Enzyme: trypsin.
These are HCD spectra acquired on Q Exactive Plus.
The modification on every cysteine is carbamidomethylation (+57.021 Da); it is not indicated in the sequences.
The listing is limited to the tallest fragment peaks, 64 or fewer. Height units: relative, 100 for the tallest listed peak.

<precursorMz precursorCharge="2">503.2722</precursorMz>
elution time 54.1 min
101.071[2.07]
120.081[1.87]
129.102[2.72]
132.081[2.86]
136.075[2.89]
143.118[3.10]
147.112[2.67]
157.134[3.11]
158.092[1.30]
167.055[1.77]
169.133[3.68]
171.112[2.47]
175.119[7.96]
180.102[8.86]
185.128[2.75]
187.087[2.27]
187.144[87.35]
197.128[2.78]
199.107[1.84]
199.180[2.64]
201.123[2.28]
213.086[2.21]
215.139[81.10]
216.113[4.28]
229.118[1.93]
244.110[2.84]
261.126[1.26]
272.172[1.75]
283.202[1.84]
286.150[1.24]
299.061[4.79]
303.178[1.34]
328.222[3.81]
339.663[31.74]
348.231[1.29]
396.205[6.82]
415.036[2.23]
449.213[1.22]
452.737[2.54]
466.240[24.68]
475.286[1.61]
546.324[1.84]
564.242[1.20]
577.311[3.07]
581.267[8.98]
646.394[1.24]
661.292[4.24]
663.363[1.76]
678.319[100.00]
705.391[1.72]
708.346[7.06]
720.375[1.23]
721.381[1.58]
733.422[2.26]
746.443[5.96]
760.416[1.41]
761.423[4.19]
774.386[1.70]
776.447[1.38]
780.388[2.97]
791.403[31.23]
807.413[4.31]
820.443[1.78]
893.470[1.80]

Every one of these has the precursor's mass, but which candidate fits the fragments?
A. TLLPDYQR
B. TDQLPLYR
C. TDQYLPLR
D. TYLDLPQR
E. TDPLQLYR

A - TLLPDYQR.

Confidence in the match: high
Peak identities:
| m/z | ion |
|---|---|
| 175.119 | y1 |
| 303.178 | y2 |
| 466.240 | y3 |
| 581.267 | y4 |
| 678.319 | y5 |
| 339.663 | y5²⁺ |
| 791.403 | y6 |
| 396.205 | y6²⁺ |
| 215.139 | b2 |
| 328.222 | b3 |
| 158.092 | y1-NH3 |
| 286.150 | y2-NH3 |
| 449.213 | y3-NH3 |
| 564.242 | y4-NH3 |
| 661.292 | y5-NH3 |
| 197.128 | b2-H2O |
| 187.144 | a2 |
| 213.086 | int PD |
| 101.071 | imm. Q |
| 136.075 | imm. Y |
Probable co-eluting peptide: LM(+15.99)SLAGLASK (2+, m/z 503.78): y1 147.112, b2 261.126, y5 475.286, y6 546.324, y8 746.443, y9 893.470